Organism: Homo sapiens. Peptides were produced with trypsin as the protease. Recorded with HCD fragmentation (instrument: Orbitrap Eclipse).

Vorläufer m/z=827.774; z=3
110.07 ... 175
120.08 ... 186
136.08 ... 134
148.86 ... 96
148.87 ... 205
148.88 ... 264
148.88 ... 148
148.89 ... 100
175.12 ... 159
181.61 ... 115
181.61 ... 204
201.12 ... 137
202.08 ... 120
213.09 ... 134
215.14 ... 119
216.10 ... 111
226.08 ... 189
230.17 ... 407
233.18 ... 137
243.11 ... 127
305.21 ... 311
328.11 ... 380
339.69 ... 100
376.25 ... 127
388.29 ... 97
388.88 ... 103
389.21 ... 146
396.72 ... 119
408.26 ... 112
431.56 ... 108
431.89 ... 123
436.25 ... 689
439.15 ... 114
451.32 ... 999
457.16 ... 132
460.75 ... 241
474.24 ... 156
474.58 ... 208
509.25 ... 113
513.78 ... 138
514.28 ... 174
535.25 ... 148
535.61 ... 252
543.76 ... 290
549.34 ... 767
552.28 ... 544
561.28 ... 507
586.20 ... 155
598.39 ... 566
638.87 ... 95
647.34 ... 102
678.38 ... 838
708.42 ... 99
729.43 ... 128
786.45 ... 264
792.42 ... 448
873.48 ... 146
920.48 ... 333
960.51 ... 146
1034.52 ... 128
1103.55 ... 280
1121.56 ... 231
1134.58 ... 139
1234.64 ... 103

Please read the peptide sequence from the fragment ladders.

The 3+ precursor at m/z 827.774 corresponds to a neutral mass of 2480.300 Da.

y fragments, read from the C-terminus, starting with one water and one proton (19.018):
y1 451.32: +432.30 = K(+304.21)
y2 598.39: +147.07 = F
y3 729.43: +131.04 = M
y4 786.45: +57.02 = G
y5 873.48: +87.03 = S
y6 960.51: +87.03 = S
y8 1134.58: +174.07 = perhaps S + S
The gap from the last y ion to the whole peptide (MH+) is 1346.73, which corresponds to a stretch of undetermined residues

b series, reading in from the N-terminus, initial value a proton (1.007):
b1 436.25: +435.24 = M with the terminal +304.21
b2 549.34: +113.09 = L/I
b3 678.38: +129.04 = E
b4 792.42: +114.04 = N
b5 920.48: +128.06 = Q
b6 1034.52: +114.04 = N
b7 1121.56: +87.04 = S
b8 1234.64: +113.08 = L/I

The complement of y 1134.58 lies 113.09 from b 1234.64: L/I

Together the steps give [+304.2071]-MLENQNSLL[gap 174.07]SSGMFK[+304.2071], with each open stretch written as its mass. L = Leu or Ile.

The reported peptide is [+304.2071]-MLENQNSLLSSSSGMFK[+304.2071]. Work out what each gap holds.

174.07 = SS (calculated 174.064)
The whole peptide comes to 2480.290 Da, against 2480.300 measured.

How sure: almost certain
Identified fragments:
120.08 imm. F
201.12 int(SL)
202.08 int(NS)
243.11 int(NQ)
305.21 whole tag
408.26 a1
436.25 b1
451.32 y1
549.34 b2
598.39 y2
678.38 b3
729.43 y3
786.45 y4
792.42 b4
873.48 y5
920.48 b5
960.51 y6
1034.52 b6
1103.55 b7-H2O
1121.56 b7
1134.58 y8
1234.64 b8